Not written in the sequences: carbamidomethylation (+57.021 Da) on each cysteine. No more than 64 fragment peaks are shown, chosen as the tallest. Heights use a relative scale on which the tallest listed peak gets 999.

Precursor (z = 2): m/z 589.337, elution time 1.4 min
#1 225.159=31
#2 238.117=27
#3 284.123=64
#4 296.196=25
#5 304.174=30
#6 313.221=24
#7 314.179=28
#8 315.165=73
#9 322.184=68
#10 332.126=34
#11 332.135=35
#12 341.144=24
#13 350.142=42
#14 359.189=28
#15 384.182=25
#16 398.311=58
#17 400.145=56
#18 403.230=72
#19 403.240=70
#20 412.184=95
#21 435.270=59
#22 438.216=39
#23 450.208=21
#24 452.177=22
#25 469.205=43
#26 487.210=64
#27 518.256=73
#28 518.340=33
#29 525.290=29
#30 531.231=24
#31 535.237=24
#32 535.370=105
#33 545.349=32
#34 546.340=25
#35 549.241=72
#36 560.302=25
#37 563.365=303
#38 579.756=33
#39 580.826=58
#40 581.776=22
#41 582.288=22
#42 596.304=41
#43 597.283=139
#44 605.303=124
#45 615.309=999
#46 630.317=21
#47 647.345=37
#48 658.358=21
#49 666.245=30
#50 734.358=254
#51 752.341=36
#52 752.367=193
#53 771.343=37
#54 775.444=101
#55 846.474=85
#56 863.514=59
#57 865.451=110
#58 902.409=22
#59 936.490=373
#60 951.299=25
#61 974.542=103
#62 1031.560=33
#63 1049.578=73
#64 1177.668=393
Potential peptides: {"KLALHPDAQGK": "99%"}
Elemental formula: C52H88N16O15
Matched intensity: 73%
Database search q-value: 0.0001
Neutral mass: 1176.659 Da
Residues whose order the peaks leave open: none
Matched peaks:
m/z 225.159: b2-NH3
m/z 284.123: internal PDA
m/z 296.196: b3-NH3
m/z 313.221: b3
m/z 314.179: y3-H2O
m/z 315.165: y3-NH3
m/z 322.184: internal ALH
m/z 403.230: y4
m/z 412.184: internal PDAQ
m/z 435.270: internal LALH
m/z 469.205: internal PDAQG
m/z 518.256: y5
m/z 525.290: y10(2+)
m/z 535.370: a5
m/z 546.340: b5-NH3
m/z 563.365: b5
m/z 580.826: precursor-NH3(2+)
m/z 615.309: y6
m/z 734.358: y7-H2O
m/z 752.367: y7
m/z 775.444: b7
m/z 846.474: b8
m/z 865.451: y8
m/z 936.490: y9
m/z 974.542: b9
m/z 1031.560: b10
m/z 1049.578: y10
m/z 1177.668: precursor

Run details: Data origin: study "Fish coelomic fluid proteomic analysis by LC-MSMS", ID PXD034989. Protease used: trypsin. Mass spectrometer used: timsTOF Pro.